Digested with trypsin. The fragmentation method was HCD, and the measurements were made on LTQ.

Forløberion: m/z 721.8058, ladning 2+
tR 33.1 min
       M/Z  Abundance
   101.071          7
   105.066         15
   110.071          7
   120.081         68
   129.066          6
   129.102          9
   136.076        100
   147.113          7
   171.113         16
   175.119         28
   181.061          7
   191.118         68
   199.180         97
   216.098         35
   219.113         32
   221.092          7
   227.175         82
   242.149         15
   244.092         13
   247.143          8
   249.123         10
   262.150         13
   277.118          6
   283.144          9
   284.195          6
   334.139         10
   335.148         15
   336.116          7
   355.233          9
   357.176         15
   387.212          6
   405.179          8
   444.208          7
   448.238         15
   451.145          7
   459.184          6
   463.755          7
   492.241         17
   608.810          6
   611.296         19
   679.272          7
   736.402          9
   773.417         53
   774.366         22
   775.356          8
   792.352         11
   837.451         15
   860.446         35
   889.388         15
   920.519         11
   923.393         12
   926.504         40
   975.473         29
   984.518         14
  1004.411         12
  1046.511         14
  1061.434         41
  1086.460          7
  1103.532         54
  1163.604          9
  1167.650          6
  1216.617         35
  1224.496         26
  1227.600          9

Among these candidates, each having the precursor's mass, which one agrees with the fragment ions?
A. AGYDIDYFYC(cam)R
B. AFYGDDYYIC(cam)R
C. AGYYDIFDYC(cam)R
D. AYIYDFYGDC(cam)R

Candidate B, AFYGDDYYIC(cam)R. Compare the matched b and y ions: 3 for A, 10 for B, 3 for C and 2 for D.

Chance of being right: 0.99
Explained peaks: 120.081: immonium F, 136.076: immonium Y, 175.119: y(1), 191.118: a(2), 219.113: b(2), 335.148: y(2), 336.116: internal YGD, 448.238: y(3), 451.145: internal YGDD, 611.296: y(4), 774.366: y(5), 889.388: y(6), 1004.411: y(7), 1061.434: y(8), 1224.496: y(9)
Probable second peptide in the scan: LILGADSPAITESR (2+, m/z 721.90): 227.175: b(2), 262.150: y(2), 492.241: y(4), 773.417: y(7), 860.446: y(8), 975.473: y(9), 1046.511: y(10), 1103.532: y(11), 1216.617: y(12)